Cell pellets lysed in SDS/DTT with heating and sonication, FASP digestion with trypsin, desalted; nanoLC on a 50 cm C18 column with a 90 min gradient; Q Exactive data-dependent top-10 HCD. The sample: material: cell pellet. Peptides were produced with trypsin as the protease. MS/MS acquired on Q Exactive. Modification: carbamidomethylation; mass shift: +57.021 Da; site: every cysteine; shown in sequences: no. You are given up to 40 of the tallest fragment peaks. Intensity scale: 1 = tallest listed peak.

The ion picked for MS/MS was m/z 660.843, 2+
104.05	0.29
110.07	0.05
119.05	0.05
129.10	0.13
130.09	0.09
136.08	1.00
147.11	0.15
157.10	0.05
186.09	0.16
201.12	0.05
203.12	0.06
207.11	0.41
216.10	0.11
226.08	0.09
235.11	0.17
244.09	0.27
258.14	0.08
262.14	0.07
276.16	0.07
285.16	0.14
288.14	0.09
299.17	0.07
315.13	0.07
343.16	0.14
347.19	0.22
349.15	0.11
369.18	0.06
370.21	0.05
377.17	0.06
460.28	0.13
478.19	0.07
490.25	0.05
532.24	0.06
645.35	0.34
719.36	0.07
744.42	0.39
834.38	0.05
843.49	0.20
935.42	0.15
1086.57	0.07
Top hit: YANEVVGQIAEK
P(correct): 0.99
Modified residues: none; Chemical formula: C58H93N15O20; Theoretical neutral mass: 1319.6721 Da; Share of listed intensity explained: 80%; Bonds covered: 9 of 11; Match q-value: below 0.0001; From protein: Methyl-accepting chemotaxis protein (HMPREF9195_00042, A0AA87THI4); Measured neutral mass: 1319.671 Da; Order not fixed by the main ion series: Y1-A2, G7-Q8
Peak assignments:
104.05	0.29 unknown
110.07	0.05 unknown
119.05	0.05 unknown
129.10	0.13 y1-18
130.09	0.09 y1-17
136.08	1.00 immonium Y
147.11	0.15 y1
157.10	0.05 unknown
186.09	0.16 internal-AN
201.12	0.05 unknown
203.12	0.06 unknown
207.11	0.41 a2
216.10	0.11 internal-NE-28
226.08	0.09 internal-NE-18
235.11	0.17 b2
244.09	0.27 internal-NE
258.14	0.08 y2-18
262.14	0.07 unknown
276.16	0.07 y2
285.16	0.14 internal-VGQ
288.14	0.09 unknown
299.17	0.07 internal-GQI
315.13	0.07 internal-ANE
343.16	0.14 internal-NEV
347.19	0.22 y3
349.15	0.11 b3
369.18	0.06 unknown
370.21	0.05 internal-GQIA
377.17	0.06 unknown
460.28	0.13 y4
478.19	0.07 b4
490.25	0.05 unknown
532.24	0.06 unknown
645.35	0.34 y6
719.36	0.07 unknown
744.42	0.39 y7
834.38	0.05 unknown
843.49	0.20 y8
935.42	0.15 unknown
1086.57	0.07 y10
Likely interfering peptide: VGMVTDAGTIDDK/2 at m/z 661.32, with b2 157.10, y2 262.14, b3 288.14, y3 377.17, y4 490.25, y7 719.36, y9 935.42